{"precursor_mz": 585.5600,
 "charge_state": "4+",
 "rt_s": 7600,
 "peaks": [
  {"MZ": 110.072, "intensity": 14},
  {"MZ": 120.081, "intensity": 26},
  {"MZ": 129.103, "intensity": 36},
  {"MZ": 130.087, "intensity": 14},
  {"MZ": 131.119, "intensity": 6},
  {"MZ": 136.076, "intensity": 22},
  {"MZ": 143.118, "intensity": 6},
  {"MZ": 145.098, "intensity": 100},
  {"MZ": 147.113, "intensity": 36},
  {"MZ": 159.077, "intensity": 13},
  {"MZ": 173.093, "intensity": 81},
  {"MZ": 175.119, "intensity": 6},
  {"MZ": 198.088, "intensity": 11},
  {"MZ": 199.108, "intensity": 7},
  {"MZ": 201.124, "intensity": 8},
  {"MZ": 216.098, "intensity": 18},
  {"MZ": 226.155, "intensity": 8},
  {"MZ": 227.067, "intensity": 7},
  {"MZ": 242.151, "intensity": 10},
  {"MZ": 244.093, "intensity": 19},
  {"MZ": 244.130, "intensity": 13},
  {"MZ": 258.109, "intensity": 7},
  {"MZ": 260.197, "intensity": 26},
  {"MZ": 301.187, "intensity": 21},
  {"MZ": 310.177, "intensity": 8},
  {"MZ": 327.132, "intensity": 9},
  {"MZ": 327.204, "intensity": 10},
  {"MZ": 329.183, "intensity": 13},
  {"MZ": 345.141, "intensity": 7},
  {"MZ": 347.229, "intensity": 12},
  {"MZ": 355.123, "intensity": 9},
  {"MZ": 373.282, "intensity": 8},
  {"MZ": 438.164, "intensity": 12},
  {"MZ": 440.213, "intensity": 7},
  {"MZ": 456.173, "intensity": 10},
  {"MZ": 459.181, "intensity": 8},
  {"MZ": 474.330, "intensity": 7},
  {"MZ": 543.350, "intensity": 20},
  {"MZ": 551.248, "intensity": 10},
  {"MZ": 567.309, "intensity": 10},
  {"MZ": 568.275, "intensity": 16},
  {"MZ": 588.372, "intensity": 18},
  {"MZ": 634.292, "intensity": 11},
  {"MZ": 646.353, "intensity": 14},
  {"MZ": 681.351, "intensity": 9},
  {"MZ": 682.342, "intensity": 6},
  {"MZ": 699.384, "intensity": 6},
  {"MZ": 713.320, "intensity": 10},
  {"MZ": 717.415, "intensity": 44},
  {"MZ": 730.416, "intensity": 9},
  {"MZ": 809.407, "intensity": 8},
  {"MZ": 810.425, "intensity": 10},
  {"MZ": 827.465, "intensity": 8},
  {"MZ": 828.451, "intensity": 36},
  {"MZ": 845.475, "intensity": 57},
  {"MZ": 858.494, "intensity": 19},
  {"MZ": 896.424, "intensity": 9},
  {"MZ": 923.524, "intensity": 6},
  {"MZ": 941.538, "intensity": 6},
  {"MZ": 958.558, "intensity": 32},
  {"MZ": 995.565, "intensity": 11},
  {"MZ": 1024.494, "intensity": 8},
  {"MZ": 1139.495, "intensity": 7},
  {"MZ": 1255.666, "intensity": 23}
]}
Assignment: KPFGHNQSQQDILQENTILK selected as M+1
Conf.: strong, 90%
Modifications: none
Elemental formula: C102H164N30O33
Monoisotopic mass: 2337.2077 Da
Share of listed intensity explained: 44%
Fragment ions:
m/z 110.072: imm(H)
m/z 120.081: imm(F)
m/z 129.103: y1-H2O
m/z 130.087: y1-NH3
m/z 147.113: y1
m/z 226.155: b2
m/z 260.197: y2
m/z 327.132: int. ENT-H2O
m/z 329.183: int. NTI
m/z 345.141: int. ENT
m/z 373.282: y3
m/z 440.213: b8-NH3++
m/z 459.181: int. SQQD
m/z 474.330: y4
m/z 567.309: b5
m/z 588.372: y5
m/z 634.292: b11++
m/z 681.351: b6
m/z 717.415: y6
m/z 809.407: b7
m/z 827.465: y7-H2O
m/z 828.451: y7-NH3
m/z 845.475: y7
m/z 941.538: y8-NH3
m/z 958.558: y8
m/z 1024.494: b9

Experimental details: Derived from Homo sapiens. Proteins were cut into peptides with trypsin. Fragmentation: HCD.